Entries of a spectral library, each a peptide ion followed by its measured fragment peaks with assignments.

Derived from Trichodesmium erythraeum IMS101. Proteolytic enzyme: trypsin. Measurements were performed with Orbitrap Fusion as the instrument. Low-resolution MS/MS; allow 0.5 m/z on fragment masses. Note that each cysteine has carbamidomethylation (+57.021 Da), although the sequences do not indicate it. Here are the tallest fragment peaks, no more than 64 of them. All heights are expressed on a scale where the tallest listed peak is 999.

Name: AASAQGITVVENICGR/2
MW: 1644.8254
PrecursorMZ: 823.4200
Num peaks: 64
131.03 57
136.04 51
159.07 53
186.10 57
200.10 63
212.13 72 b3-18
230.12 67 b3
272.15 74
276.18 43
283.14 78 b4-18
285.12 44
301.12 64 b4
318.14 44
326.14 45
344.15 64
353.19 47
358.14 51
373.12 47
375.12 63 y3-17
383.15 76
392.17 99 y3
394.10 45
412.16 72 b5-17
424.17 95
429.19 56 b5
436.21 46
441.21 61
468.23 67 b6-18
505.23 68 y4
510.23 55
569.25 62
570.22 44
572.29 42
585.20 47
602.29 45 y5-17
611.17 56
619.28 176 y5
638.25 49
676.37 64
709.95 85
722.97 98
731.90 76
748.28 238 y6
749.28 81 y6+i
758.40 116
769.25 107
801.78 246
810.39 119
826.80 55
847.40 332 y7
848.40 136 y7+i
946.41 216 y8
947.42 93 y8+i
977.02 61
1047.47 999 y9
1048.44 310 y9+i
1049.48 82
1160.60 166 y10
1161.59 81 y10+i
1217.56 397 y11
1218.56 294 y11+i
1219.58 129
1345.61 96 y12
1346.49 47 y12+i
Match confidence: 99%